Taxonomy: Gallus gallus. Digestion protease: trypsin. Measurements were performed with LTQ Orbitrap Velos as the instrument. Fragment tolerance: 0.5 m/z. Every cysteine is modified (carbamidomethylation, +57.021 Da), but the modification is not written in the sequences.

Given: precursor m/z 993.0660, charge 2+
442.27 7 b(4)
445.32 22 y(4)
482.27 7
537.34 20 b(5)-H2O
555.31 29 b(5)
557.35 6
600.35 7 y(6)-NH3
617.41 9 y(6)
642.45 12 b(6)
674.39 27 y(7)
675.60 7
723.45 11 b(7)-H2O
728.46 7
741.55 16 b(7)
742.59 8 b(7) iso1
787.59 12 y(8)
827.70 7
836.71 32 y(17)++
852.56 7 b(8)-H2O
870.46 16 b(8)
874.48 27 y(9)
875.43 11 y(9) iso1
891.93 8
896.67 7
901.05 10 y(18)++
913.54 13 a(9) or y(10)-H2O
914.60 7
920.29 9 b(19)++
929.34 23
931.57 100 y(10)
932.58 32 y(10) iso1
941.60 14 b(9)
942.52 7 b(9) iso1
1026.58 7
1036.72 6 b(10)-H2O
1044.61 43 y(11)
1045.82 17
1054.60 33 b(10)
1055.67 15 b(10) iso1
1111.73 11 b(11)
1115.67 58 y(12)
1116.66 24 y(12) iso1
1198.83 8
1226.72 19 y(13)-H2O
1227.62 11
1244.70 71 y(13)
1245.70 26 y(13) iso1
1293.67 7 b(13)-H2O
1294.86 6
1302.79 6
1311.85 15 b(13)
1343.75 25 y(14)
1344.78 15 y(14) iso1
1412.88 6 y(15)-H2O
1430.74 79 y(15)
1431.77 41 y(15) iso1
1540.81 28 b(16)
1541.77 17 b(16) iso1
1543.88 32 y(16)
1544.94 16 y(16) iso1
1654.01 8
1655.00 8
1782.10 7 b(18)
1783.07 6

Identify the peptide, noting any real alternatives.
AIEKLSVEALGSLGGDLKGK
Assignment confidence: 99%

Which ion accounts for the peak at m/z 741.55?
m/z 741.55 = b(7); the first 7 residues (AIEKLSV), charge 1+.